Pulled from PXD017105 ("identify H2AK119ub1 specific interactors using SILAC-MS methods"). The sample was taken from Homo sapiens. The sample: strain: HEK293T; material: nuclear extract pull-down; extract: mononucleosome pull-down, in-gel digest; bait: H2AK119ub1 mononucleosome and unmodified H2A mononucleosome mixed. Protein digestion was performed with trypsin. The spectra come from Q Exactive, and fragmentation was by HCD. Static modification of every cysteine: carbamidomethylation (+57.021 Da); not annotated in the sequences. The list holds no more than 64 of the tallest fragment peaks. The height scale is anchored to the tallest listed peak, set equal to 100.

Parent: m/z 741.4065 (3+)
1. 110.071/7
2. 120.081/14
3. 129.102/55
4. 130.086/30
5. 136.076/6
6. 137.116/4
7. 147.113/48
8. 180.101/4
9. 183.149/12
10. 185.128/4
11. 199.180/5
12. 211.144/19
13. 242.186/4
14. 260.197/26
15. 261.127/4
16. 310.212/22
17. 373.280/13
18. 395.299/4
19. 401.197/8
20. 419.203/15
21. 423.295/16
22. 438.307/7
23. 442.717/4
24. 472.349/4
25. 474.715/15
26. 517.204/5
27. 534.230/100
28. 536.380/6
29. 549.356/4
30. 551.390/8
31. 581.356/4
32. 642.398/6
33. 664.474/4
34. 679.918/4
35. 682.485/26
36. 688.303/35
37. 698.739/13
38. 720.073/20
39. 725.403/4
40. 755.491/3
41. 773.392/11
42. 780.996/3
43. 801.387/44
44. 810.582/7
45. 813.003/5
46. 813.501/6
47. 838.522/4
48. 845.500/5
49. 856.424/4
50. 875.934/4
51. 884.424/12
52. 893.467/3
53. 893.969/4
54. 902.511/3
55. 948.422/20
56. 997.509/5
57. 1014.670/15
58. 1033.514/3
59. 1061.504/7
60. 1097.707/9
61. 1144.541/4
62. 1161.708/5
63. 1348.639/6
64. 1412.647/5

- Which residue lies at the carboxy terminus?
  It is lysine (K).

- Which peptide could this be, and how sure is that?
  RFDDPGLM[Oxidation]LM[Oxidation]GFKPLVLLK [very strong, 99%]

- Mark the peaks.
  120.081 is Imm-F; 129.102 is y1-H2O; 130.086 is y1-NH3; 147.113 is y1; 183.149 is internal PL-CO; 211.144 is internal PL; 242.186 is y2-H2O; 260.197 is y2; 261.127 is internal LM[Oxidation]; 310.212 is internal PLV; 373.280 is y3; 401.197 is b7 2+; 419.203 is b3; 423.295 is internal PLVL; 438.307 is internal KPLV; 472.349 is y4; 474.715 is b8 2+; 517.204 is b4-NH3; 534.230 is b4; 536.380 is internal PLVLL; 549.356 is y10-CH4SO 2+; 581.356 is y10 2+; 682.485 is y6; 688.303 is b6; 720.073 is parent-CH4SO 3+; 773.392 is a7; 801.387 is b7; 810.582 is y7; 875.934 is b15 2+; 884.424 is b8-CH4SO; 902.511 is y16 2+; 948.422 is b8; 997.509 is b9-CH4SO; 1014.670 is y9; 1033.514 is a9; 1061.504 is b9; 1097.707 is y10-CH4SO; 1144.541 is b10-CH4SO; 1161.708 is y10; 1348.639 is b12-CH4SO

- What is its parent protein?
  X-ray repair cross-complementing protein 6 (XRCC6, P12956), residues 339 to 357.